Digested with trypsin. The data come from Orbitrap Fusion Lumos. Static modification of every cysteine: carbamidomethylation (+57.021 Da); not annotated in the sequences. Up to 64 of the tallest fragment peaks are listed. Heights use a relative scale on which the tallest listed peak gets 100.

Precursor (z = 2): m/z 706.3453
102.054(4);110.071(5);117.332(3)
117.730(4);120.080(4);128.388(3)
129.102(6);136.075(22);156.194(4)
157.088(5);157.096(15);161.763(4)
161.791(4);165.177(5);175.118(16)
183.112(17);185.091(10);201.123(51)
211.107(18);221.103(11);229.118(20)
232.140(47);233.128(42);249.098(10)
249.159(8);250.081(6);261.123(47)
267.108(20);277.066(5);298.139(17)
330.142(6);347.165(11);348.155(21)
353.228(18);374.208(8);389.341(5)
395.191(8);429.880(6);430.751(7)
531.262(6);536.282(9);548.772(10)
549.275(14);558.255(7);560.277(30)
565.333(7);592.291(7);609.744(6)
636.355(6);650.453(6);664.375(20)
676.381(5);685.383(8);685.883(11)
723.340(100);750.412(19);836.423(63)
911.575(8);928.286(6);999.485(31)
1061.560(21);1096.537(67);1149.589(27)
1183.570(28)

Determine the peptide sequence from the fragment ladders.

The neutral mass is 1410.676 Da for the 2+ precursor at m/z 706.3453.

y series, C-terminal end first, starting from the mass of water plus a proton (19.018):
y1 175.118: +156.100 = R
y2 232.140: +57.022 = G
y3 347.165: +115.025 = D
y5 560.277: +213.112 = a gap (could be G + R, or N + V, in either order)
y6 723.340: +163.063 = Y
y7 836.423: +113.083 = L/I
y8 999.485: +163.062 = Y
y9 1096.537: +97.052 = P
y10 1183.570: +87.033 = S
Remaining mass between the last y ion and MH+: 228.11 = a gap (could be D + L/I, or E + V, in either order)

The steps fix (228.11 Da)SPYLY(213.112 Da)DGR, where a mass stands for residues that they leave open. L is written for L/I.

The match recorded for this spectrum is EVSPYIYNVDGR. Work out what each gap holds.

The gap of 228.11 is EV, calculated 228.111.
The gap of 213.112 is NV, calculated 213.111.
Peptide mass: 1410.678 Da (calculated).

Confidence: very strong, 99%
Marked peaks:
  175.118 y1
  232.140 y2
  347.165 y3
  560.277 y5
  723.340 y6
  836.423 y7
  999.485 y8
  1096.537 y9
  548.772 y9^2+
  1183.570 y10
  592.291 y10^2+
  229.118 b2
  330.142 y3-NH3
  211.107 b2-H2O
  298.139 b3-H2O
  395.191 b4-H2O
  558.255 b5-H2O
  102.054 a1
  201.123 a2
  157.096 internal SP-CO
  185.091 internal SP
  233.128 internal PY-CO
  261.123 internal PY
  348.155 internal SPY
  374.208 internal PYI
  136.075 immonium Y